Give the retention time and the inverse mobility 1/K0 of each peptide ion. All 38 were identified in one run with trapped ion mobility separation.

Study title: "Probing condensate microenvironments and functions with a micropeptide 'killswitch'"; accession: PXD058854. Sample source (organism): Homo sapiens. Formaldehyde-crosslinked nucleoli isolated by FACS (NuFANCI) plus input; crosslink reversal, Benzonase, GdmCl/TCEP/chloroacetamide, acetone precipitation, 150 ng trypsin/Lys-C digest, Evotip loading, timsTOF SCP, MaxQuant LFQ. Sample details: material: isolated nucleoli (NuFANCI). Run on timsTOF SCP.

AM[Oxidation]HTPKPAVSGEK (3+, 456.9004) RT 11.1 min; 1/K0 = 0.797
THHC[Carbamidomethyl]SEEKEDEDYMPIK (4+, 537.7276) RT 18.3 min; 1/K0 = 0.825
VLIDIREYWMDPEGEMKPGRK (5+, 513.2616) RT 44.7 min; 1/K0 = 0.781
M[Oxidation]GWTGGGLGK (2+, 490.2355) RT 21.1 min; 1/K0 = 0.800
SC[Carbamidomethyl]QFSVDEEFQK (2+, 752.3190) RT 30.3 min; 1/K0 = 0.988
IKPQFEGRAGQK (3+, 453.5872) RT 12.7 min; 1/K0 = 0.758
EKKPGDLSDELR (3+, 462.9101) RT 17.8 min; 1/K0 = 0.706
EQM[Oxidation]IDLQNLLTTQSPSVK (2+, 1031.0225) RT 50.7 min; 1/K0 = 1.181
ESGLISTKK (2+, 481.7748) RT 12.7 min; 1/K0 = 0.808
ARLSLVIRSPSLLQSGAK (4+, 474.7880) RT 37.6 min; 1/K0 = 0.787
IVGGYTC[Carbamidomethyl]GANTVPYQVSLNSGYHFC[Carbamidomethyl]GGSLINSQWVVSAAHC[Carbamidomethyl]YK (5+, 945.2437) RT 50.7 min; 1/K0 = 1.130
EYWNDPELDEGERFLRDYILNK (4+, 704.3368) RT 55.9 min; 1/K0 = 0.903
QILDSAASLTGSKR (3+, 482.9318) RT 27.2 min; 1/K0 = 0.820
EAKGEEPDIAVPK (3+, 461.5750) RT 21.8 min; 1/K0 = 0.808
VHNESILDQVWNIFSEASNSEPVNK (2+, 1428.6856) RT 62.6 min; 1/K0 = 1.406
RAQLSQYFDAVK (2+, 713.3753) RT 32.5 min; 1/K0 = 1.002
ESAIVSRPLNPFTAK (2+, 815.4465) RT 34.8 min; 1/K0 = 1.076
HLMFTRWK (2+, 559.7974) RT 26.0 min; 1/K0 = 0.875
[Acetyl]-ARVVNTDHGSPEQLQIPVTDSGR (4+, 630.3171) RT 23.5 min; 1/K0 = 0.856
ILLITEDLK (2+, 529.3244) RT 42.6 min; 1/K0 = 0.863
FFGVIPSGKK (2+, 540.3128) RT 30.2 min; 1/K0 = 0.873
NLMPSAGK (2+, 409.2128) RT 17.5 min; 1/K0 = 0.717
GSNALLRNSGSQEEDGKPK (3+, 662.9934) RT 13.4 min; 1/K0 = 0.900
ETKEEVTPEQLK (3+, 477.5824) RT 17.3 min; 1/K0 = 0.836
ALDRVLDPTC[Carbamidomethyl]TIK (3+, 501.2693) RT 31.5 min; 1/K0 = 0.778
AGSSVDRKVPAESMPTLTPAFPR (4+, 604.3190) RT 36.9 min; 1/K0 = 0.946
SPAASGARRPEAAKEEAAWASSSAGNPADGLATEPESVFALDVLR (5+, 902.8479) RT 49.6 min; 1/K0 = 1.097
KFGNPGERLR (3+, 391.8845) RT 14.0 min; 1/K0 = 0.739
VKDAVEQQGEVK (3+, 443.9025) RT 11.8 min; 1/K0 = 0.734
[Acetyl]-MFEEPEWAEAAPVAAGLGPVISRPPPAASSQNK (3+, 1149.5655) RT 59.3 min; 1/K0 = 1.138
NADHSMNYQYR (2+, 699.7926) RT 14.3 min; 1/K0 = 0.935
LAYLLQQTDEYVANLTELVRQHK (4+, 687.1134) RT 61.0 min; 1/K0 = 0.902
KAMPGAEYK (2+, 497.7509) RT 12.0 min; 1/K0 = 0.840
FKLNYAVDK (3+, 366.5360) RT 25.9 min; 1/K0 = 0.670
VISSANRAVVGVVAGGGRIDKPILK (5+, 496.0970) RT 33.4 min; 1/K0 = 0.834
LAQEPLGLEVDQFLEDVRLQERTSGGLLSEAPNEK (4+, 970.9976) RT 61.0 min; 1/K0 = 1.063
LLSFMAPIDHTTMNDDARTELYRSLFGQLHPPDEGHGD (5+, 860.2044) RT 55.5 min; 1/K0 = 1.008
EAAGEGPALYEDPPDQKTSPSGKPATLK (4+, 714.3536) RT 24.6 min; 1/K0 = 0.909